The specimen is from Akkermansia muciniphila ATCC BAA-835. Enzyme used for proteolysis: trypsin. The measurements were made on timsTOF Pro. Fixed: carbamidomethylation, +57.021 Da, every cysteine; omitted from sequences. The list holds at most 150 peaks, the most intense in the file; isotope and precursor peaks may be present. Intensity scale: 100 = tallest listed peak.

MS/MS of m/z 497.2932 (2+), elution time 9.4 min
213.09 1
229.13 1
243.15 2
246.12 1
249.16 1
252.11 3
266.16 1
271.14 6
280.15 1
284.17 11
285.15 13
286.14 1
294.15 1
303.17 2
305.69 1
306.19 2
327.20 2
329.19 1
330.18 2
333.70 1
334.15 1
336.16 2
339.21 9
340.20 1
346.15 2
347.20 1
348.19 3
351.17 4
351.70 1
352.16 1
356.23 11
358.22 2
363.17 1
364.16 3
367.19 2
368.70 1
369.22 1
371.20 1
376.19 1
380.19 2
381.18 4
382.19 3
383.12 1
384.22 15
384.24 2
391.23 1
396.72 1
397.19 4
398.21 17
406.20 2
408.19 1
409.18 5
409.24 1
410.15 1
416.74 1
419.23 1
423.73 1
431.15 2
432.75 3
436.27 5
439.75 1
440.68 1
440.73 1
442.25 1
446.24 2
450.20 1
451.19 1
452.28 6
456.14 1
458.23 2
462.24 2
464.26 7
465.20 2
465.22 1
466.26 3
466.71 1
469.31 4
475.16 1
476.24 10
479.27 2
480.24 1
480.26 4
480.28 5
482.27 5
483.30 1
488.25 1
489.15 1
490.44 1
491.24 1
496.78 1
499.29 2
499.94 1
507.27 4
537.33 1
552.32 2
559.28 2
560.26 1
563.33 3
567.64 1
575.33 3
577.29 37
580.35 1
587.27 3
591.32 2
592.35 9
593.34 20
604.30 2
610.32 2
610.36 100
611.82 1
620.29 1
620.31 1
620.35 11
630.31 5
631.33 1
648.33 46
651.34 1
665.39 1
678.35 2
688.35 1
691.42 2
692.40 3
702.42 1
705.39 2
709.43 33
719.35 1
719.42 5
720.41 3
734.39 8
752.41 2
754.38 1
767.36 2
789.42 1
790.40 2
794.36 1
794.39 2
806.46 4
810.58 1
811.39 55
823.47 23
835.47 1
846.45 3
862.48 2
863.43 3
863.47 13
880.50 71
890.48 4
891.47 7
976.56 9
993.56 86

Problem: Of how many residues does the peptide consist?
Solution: Residue count: 9.

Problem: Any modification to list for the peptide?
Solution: None to report.

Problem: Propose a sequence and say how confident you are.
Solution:
1) IGNVIVNHK | 0.99

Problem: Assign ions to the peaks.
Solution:
271.14: int GNV
284.17: y2
285.15: b3
305.69: y5^2
327.20: int NVI
351.17: int VNH
356.23: a4
367.19: b4-NH3
381.18: y3-NH3
384.22: b4
398.21: y3
464.26: int IVNH
479.27: y4-H2O
480.26: y4-NH3
480.28: b5-NH3
593.34: y5-NH3
610.36: y5
692.40: b7-H2O
709.43: y6
806.46: y7-NH3
823.47: y7
863.47: y8-NH3
880.50: y8
Likely also present: AIYATETAR (2+), giving y3 347.20, b3 348.19, y4 476.24, y5 577.29, y6 648.33, y7 811.39